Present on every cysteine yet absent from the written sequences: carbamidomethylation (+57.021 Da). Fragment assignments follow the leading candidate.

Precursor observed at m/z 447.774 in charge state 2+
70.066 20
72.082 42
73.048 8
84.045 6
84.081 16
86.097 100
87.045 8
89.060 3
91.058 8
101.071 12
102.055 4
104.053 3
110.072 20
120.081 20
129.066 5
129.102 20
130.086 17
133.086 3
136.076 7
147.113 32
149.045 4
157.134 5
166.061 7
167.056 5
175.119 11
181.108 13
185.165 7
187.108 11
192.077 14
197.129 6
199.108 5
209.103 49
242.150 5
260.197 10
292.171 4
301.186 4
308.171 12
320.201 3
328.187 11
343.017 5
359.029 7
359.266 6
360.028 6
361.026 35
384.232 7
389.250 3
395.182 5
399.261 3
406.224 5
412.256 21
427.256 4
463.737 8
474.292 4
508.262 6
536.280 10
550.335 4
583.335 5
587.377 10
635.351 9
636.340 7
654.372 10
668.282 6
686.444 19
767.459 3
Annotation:
y1: 147.113
y2: 260.197
y3: 359.266
y4: 474.292
y5: 587.377
y6: 686.444
y7 2+: 412.256
b2: 209.103
b3: 308.171
b5: 536.280
b6: 635.351
y1-H2O: 129.102
y1-NH3: 130.086
a2: 181.108
internal-VLD: 328.187
internal-VLDV: 427.256
V immonium: 72.082
K-NH3 immonium: 84.081
L/I immonium: 86.097
H immonium: 110.072
Matches: {"AHVLDVLK": 0.99}
Monoisotopic mass: 893.5335 Da; Bond coverage: 7 of 7; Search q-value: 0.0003

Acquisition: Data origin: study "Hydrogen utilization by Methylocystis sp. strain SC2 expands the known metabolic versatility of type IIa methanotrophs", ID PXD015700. organism=Methylocystis hydrogenophila. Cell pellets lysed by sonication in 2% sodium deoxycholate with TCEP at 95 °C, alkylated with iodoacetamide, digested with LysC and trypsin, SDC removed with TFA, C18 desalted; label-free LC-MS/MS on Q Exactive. The sample: strain: SC2; material: cells. Protein cleavage by trypsin. The measurements were made on Q Exactive.